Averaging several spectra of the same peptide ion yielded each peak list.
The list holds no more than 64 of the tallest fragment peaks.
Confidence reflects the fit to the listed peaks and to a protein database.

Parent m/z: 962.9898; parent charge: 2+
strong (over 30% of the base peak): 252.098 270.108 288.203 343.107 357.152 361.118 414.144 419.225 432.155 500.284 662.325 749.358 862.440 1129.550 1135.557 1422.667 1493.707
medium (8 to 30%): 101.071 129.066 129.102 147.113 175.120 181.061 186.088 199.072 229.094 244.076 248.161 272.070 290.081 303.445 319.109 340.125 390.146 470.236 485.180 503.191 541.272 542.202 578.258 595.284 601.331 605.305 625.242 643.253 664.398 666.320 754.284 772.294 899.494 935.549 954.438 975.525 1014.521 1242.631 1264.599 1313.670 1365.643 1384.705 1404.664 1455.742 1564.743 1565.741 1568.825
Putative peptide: NNQLAAAIDDANLTPDIR
Match confidence: secure, 99%
PTMs: none
Formula: C80H133N25O30
Calculated mass: 1923.9650 Da
Bonds covered: 13 of 17
Order not fixed by the main ion series: A11-L13, P15-D16
Fragment matches:
175.120: y1
288.203: y2
500.284: y4
601.331: y5
899.494: y8
1014.521: y9
1129.550: y10
1242.631: y11
1313.670: y12
1384.705: y13
1455.742: y14
1568.825: y15
229.094: b2
357.152: b3
470.236: b4
541.272: b5
340.125: b3-NH3
595.284: b6-NH3
666.320: b7-NH3
101.071: immonium Q

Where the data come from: This one is from Escherichia coli. MS2 fragmentation method: HCD.